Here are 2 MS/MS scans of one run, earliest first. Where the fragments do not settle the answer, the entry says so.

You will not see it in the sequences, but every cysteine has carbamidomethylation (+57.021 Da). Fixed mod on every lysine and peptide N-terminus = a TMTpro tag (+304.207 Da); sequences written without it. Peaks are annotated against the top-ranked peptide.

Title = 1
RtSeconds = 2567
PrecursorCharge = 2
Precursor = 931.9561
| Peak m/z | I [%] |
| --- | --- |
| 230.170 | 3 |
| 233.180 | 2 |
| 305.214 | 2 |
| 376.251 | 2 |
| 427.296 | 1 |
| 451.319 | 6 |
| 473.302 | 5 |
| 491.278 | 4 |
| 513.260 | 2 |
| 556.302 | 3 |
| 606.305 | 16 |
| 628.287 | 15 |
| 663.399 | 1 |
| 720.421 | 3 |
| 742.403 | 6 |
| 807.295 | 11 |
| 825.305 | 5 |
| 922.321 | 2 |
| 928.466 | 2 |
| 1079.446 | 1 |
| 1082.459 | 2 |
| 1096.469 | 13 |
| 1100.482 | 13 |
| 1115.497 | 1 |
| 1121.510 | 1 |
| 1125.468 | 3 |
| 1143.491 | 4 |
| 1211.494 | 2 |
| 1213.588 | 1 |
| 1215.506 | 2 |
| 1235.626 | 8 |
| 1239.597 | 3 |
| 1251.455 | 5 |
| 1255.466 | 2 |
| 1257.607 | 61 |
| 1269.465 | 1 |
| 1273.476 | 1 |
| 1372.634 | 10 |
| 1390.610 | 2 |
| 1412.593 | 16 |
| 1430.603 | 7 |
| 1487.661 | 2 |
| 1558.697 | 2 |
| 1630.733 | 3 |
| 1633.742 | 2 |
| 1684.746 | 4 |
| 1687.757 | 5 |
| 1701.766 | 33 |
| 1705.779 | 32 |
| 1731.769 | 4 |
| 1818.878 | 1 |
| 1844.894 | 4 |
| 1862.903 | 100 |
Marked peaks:
  451.319 y1 +K
  663.399 y3 +PD
  720.421 y4 +G
  928.466 y6 +GE(na)
  1257.607 y9 +PTM
  1372.634 y10 +D
  1487.661 y11 +D
  376.251 b1 +A
  491.278 b2 +D
  606.305 b3 +D
  1143.491 b8
  1412.593 b11 +GPD
  1239.597 y9-H2O
  1115.497 a8
  1862.903 precursor
  305.214 whole tag
Top candidate: ADDPTMGEGPDK with a sodium ion in place of a proton (+21.982 Da) (unlocalised)
Assignment confidence: very likely, 90%
Protein: Syntaxin-binding protein 1 (Stxbp1, P61765)

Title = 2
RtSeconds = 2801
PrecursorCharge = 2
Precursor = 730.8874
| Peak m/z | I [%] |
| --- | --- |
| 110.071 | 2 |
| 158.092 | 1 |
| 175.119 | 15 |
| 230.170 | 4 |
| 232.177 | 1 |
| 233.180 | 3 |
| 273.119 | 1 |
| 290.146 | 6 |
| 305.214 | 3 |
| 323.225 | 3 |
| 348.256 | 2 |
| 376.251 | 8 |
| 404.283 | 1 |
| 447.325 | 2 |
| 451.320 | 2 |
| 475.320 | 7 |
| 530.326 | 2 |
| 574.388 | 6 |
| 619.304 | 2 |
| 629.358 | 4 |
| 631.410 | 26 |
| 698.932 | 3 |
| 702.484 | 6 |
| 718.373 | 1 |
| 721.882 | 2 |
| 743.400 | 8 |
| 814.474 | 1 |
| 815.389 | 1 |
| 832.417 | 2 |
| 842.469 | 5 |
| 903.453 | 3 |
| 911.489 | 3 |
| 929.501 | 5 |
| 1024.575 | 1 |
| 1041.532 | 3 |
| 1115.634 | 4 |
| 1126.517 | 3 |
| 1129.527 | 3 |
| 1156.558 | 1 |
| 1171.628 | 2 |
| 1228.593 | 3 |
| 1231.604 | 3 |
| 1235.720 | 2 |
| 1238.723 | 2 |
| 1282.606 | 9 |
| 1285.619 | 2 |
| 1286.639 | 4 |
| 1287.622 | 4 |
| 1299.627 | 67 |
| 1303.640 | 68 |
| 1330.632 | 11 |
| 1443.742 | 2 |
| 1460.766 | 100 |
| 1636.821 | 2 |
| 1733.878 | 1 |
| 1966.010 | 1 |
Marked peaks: nothing assigned
Top candidate: not identified

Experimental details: The sample material stems from Rattus norvegicus. Proteins were subjected to digestion with trypsin. The measurements were made on Q Exactive HF.